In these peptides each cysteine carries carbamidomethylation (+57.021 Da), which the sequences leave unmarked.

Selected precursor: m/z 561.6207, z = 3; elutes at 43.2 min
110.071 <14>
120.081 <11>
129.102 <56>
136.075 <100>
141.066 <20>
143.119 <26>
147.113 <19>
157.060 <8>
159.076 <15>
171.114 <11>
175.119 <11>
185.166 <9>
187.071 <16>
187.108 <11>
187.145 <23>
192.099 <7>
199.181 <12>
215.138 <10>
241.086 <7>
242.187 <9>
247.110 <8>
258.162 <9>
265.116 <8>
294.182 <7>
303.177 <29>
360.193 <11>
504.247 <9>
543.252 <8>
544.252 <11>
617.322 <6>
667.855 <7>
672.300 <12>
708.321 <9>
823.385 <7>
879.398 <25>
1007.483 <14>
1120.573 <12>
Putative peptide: ANYTILKGNENGNFK
Probability correct: 0.99
Mods: none
Elemental formula: C74H115N21O24
Mass error: -1.3 ppm
Intensity explained: 47%
Protein: Desmocollin-2 (DSC2, Q02487)
Taxon: Homo sapiens
Precursor neutral mass: 1681.840 Da
Peak labels:
* 147.113 = y1+
* 294.182 = y2+
* 708.321 = y6+
* 879.398 = y8+
* 1007.483 = y9+
* 504.247 = y9++
* 1120.573 = y10+
* 617.322 = y11++
* 667.855 = y12++
* 129.102 = y1-H2O+
* 120.081 = imm(F)
* 136.075 = imm(Y)

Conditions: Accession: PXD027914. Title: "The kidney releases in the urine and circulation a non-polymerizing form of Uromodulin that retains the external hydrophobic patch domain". Derived from Homo sapiens. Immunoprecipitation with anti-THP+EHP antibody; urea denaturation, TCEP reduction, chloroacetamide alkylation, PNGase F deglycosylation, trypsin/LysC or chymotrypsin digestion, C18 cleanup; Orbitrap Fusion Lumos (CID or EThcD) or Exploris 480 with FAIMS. Sample details: material: urine; method: Orbitrap Exploris 480, FAIMS 3 compensation voltages, 180 min gradient. Proteolytic enzyme: trypsin. Peptide fragmentation: HCD.